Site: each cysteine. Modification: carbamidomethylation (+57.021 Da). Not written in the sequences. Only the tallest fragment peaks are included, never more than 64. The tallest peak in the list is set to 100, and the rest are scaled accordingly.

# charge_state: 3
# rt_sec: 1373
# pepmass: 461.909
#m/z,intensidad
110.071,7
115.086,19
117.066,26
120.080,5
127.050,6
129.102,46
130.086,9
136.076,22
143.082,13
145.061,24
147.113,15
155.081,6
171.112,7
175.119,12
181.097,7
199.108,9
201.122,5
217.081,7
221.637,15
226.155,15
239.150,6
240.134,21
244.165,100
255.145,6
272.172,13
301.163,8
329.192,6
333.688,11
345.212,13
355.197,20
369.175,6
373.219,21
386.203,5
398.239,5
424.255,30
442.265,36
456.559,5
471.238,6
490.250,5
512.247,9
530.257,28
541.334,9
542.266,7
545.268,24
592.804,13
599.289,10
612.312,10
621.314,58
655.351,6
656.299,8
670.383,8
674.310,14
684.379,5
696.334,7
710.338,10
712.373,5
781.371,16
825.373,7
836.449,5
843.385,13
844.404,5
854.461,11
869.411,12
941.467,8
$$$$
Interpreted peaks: 117.066 a2; 127.050 b2-H2O; 129.102 y1-H2O; 130.086 y1-NH3; 145.061 b2; 147.113 y1; 171.112 int. PT-CO; 181.097 int. PT-H2O; 199.108 int. PT; 217.081 int. SE; 221.637 y4++; 226.155 y2-H2O; 244.165 y2; 345.212 y3; 355.197 int. KEP; 386.203 int. QKE; 424.255 y4-H2O; 442.265 y4; 512.247 b5-H2O; 530.257 b5; 541.334 y5; 670.383 y6; 696.334 b7-H2O; 825.373 b8-H2O; 836.449 y8-H2O; 843.385 b8; 854.461 y8
Proposed peptide: GSQKEPSEVPTPK
Probability: 0.99
Modified residues: none | Chemical formula: C59H98N16O22 | From protein: High mobility group protein HMG-I/HMG-Y (HMGA1, P17096) | Order not shown by the fragments: G1-S2, Q3-E5, P6-S7

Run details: Taxon: Homo sapiens. Experimental condition: clinical group: histologically normal; time: adult; material: frontal cortex; extract: basic reversed-phase peptide fractionation; method: basic reversed-phase fractionation, LTQ Orbitrap Elite; fraction: 03. Frag. method: HCD.